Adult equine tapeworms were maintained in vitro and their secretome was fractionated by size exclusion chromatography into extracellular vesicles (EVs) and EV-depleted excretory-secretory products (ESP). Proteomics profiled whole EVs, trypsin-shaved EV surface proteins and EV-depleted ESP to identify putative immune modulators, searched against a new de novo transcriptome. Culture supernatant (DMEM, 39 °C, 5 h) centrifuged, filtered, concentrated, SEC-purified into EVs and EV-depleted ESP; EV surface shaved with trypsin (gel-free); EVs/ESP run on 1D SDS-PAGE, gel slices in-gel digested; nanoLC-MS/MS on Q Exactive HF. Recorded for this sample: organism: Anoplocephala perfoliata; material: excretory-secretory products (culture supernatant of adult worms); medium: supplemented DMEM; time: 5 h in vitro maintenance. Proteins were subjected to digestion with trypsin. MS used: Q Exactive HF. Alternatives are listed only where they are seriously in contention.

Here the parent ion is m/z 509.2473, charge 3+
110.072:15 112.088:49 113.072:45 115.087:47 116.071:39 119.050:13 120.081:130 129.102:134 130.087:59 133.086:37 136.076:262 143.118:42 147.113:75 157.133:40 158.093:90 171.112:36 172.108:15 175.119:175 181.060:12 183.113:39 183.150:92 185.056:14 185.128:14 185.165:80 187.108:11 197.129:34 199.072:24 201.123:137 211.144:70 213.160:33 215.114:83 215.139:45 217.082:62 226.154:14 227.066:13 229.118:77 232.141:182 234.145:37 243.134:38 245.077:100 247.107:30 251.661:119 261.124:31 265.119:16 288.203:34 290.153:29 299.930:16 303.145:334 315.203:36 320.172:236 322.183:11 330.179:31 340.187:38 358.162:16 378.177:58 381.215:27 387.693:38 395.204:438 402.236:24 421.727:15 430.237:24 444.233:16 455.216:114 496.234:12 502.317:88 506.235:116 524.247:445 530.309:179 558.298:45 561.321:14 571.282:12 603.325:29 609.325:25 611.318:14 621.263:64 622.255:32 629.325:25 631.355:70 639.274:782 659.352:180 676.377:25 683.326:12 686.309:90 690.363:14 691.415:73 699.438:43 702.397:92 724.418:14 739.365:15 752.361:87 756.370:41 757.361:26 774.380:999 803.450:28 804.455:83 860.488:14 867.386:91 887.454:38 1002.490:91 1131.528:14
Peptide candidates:
1) YRPLEDLDEYGR 99%
PTMs: none
Precursor error: -0.5 ppm
Intensity explained: 73%
Backbone bonds with an ion: 9 of 11
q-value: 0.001
Observed mass: 1524.720 Da
Peak labels: y1 = 175.119 | y2 = 232.141 | y3 = 395.204 | y4 = 524.247 | y5 = 639.274 | y6 = 752.361 | y7 = 867.386 | b2 = 320.172 | b4 = 530.309 | b5 = 659.352 | b5(2+) = 330.179 | b6 = 774.380 | b6(2+) = 387.693 | b7(2+) = 444.233 | b8 = 1002.490 | b9 = 1131.528 | y1-NH3 = 158.093 | y2-NH3 = 215.114 | y3-NH3 = 378.177 | y4-H2O = 506.235 | y5-H2O = 621.263 | b2-NH3 = 303.145 | b6-H2O = 756.370 | a4 = 502.317 | a5 = 631.355 | internal-PL-CO = 183.150 | internal-DL-CO = 201.123 | internal-PL = 211.144 | internal-LE-CO = 215.139 | internal-ED-CO = 217.082 | internal-ED-H2O = 227.066 | internal-DL = 229.118 | internal-LE = 243.134 | internal-ED = 245.077 | internal-PLE = 340.187 | internal-LED = 358.162 | internal-PLED = 455.216 | internal-PLEDLD = 683.326 | immonium R-NH3 = 112.088 | immonium Y = 136.076